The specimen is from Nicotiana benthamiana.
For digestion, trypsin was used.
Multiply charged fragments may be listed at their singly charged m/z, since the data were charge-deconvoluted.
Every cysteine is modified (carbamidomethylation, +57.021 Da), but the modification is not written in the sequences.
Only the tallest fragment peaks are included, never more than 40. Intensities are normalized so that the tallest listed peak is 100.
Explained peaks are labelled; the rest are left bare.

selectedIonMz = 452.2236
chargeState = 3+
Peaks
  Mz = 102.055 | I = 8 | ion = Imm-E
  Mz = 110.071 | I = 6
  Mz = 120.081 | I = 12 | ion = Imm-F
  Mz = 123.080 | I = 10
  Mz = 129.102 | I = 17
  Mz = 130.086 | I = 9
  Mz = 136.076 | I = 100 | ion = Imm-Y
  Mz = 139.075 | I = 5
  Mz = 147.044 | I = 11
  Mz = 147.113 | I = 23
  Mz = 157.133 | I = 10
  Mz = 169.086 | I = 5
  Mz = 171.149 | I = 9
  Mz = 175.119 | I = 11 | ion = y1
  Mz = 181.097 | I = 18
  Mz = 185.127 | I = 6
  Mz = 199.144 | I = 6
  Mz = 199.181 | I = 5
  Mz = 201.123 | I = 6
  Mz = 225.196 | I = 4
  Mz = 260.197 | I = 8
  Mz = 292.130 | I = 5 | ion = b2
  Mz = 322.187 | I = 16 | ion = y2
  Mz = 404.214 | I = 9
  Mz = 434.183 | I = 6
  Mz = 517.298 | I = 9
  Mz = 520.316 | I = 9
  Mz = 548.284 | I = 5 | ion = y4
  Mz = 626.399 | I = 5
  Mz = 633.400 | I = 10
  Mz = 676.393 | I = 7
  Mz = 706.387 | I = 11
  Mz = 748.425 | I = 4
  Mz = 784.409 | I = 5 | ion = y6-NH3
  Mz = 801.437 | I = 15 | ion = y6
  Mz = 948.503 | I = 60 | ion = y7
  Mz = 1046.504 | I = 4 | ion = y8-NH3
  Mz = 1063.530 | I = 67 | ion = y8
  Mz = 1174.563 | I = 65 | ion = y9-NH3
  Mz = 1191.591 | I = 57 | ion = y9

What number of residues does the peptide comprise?
A total of 10 residues.

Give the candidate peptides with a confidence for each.
* YQDFPRPEFR	almost certain

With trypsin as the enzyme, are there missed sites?
There are none.

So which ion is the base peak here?
The peak at m/z 136.076 is assigned to Imm-Y, which represents the immonium ion of tyrosine.

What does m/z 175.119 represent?
For m/z 175.119, the assignment is y1: the last residue (R), charge 1+.